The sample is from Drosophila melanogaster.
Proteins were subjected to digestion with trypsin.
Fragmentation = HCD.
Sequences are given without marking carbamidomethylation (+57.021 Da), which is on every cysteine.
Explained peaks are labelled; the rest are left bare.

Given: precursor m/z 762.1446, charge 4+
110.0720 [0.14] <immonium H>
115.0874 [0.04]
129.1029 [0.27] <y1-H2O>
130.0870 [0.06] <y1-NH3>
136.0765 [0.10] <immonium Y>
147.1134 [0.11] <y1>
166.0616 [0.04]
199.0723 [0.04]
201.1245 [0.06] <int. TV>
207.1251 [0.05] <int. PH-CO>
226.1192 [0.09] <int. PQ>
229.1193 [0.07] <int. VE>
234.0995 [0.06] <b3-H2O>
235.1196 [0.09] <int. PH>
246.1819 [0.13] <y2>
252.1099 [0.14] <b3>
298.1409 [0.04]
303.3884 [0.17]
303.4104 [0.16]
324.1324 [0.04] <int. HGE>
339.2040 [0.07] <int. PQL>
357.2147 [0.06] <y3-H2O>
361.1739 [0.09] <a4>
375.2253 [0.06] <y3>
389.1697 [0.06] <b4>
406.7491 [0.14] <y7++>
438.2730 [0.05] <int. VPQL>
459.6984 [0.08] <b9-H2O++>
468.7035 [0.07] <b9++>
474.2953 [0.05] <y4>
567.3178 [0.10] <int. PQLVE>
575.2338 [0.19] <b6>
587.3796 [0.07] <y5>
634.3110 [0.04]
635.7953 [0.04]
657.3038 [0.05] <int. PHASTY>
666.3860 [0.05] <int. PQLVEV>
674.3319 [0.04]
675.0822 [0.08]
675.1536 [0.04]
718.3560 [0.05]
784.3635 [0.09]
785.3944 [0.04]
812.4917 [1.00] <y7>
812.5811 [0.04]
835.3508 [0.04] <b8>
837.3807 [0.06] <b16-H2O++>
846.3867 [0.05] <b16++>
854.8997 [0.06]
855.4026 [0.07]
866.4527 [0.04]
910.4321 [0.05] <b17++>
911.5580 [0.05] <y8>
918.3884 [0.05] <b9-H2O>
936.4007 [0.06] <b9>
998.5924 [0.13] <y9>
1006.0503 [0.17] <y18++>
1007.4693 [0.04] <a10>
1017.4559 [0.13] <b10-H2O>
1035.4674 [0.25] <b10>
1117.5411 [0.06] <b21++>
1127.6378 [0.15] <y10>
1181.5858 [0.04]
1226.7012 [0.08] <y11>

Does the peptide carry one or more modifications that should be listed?
No reportable modification.

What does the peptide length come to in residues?
Length: 28 residues.

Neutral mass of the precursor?
Neutral mass: 3044.549 Da; formula: (m/z − 1.00728) × 4.

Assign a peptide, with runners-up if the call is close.
GGHHGEPYTVPHASTYKVESVPQLVEVK
Assignment confidence: 99%

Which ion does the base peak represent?
m/z 812.4917 is labelled y7, which refers to the last 7 residues (PQLVEVK), charge 1+.